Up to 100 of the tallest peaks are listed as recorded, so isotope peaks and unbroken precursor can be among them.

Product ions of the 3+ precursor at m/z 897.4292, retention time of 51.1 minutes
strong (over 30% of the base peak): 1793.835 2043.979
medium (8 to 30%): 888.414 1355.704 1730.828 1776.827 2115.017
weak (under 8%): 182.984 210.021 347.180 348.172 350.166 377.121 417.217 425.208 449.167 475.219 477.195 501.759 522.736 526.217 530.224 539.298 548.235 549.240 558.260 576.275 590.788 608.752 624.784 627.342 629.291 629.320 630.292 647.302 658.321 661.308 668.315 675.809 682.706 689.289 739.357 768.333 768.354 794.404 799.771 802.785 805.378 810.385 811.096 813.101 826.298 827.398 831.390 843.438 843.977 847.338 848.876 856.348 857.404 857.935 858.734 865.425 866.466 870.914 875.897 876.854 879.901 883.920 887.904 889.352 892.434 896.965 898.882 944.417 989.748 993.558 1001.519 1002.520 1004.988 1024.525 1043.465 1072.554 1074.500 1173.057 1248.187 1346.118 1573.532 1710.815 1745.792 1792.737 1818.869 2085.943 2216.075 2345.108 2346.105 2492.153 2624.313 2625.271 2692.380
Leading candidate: VVM(ox)ETAPEGNQYPSVAASPAHLSYR
P(correct): 0.90
Also possible: none close
Mods: oxidation on M3; Formula: C117H180N32O39S; Monoisotopic mass: 2689.2806 Da; Mass error: -5.5 ppm; Explained intensity: 32%; Backbone bonds with an ion: 10 of 24; From protein: Serpin domain-containing protein (serpinf1, A0A8D0DE02); Location: 340-364; Measured neutral mass: 2689.266 Da; Order not shown by the fragments: P7-Y12, P13-V15, A17-S18, P19-L22, S23-R25
Marked peaks:
425.208  y3
449.167  M(ox)ETA internal
475.219  b4
558.260  b5-H2O
576.275  b5
629.291  b6-H2O
630.292  b6-H2O isotope
647.302  b6
658.321  y5-NH3
689.289  PEGNQY internal
831.390  y23 3+
843.438  y7
1001.519  y9
1072.554  y10
1173.057  y22 2+
1355.704  y13
2043.979  y19
2115.017  y20
2216.075  y21
2345.108  y22
2346.105  y22 isotope
2492.153  y23

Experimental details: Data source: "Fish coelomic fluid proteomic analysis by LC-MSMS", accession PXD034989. The peptides come from proteins digested with trypsin. Measurements were performed with timsTOF Pro as the instrument.